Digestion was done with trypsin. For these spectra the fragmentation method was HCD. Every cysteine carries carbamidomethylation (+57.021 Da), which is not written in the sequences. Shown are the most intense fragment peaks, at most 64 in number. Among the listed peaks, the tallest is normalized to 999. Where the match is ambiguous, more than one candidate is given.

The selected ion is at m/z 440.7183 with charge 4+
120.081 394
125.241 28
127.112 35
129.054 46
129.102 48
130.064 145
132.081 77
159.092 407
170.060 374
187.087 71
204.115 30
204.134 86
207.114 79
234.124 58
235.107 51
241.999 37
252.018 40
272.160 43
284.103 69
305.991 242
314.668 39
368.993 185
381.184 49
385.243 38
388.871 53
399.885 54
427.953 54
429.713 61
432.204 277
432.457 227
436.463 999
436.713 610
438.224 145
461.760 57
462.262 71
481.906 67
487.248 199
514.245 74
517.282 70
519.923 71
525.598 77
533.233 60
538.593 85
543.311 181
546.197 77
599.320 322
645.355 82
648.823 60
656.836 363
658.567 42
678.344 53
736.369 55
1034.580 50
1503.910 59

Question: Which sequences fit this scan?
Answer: WNFDFQNHKPLEGK, probability 99%

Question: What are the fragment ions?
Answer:
  204.134 y2
  543.311 y5
  272.160 y5++
  461.760 y8++
  599.320 y10++
  399.885 y10+++
  656.836 y11++
  438.224 y11+++
  487.248 y12+++
  538.593 b13+++
  129.102 y1-H2O
  517.282 y9-NH3++
  284.103 b2-NH3
  546.197 b4-NH3
  436.463 precursor-NH3++++
  120.081 immonium F
  159.092 immonium W
  436.713 precursor-NH3++++ isotope

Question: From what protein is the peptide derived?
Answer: Cyclin-dependent kinase inhibitor 1B (CDKN1B, P46527), residues 60 to 73.

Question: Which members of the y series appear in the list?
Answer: y2, y5, y8, y10, y11 and y12.

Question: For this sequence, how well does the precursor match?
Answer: Calc. m/z 440.7192, error -2.1 ppm.